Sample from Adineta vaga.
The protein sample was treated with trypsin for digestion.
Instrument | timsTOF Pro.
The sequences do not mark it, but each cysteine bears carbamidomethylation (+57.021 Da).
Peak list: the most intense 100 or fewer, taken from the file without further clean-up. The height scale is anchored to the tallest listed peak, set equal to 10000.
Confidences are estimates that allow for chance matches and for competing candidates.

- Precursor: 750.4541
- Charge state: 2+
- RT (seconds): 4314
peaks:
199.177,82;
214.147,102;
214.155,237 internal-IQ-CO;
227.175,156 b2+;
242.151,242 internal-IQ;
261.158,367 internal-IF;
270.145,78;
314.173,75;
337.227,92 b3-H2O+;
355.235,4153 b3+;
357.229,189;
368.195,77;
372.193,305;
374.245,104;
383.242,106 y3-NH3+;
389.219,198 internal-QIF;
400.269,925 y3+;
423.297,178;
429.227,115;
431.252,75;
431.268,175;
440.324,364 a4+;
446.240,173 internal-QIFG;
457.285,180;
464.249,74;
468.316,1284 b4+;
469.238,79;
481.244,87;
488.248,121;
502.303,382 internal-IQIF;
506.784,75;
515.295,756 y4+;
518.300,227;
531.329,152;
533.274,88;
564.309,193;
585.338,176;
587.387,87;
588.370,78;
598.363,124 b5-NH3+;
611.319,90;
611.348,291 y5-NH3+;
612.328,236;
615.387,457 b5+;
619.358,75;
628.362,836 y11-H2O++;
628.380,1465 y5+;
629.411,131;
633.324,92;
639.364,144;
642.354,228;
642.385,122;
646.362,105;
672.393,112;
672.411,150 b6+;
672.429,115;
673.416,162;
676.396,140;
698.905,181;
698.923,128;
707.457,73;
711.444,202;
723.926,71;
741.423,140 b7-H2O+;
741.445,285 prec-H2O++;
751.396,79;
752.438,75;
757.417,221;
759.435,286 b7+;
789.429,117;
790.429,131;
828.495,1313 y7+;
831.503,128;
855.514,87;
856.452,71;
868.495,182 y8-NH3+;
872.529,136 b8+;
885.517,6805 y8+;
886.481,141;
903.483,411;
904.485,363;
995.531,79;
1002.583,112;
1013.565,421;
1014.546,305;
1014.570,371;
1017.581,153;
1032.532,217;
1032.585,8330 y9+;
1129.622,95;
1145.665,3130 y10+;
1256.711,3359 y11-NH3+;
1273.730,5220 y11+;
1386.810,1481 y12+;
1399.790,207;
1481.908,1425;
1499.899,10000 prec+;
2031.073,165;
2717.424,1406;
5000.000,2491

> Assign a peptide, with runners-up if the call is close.
LIQIFGSLLDRPK 0.99

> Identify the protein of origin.
AAA+ ATPase domain-containing protein (XAT740_LOCUS42161, A0A815W5R0, Adineta ricciae), residues 168 to 180.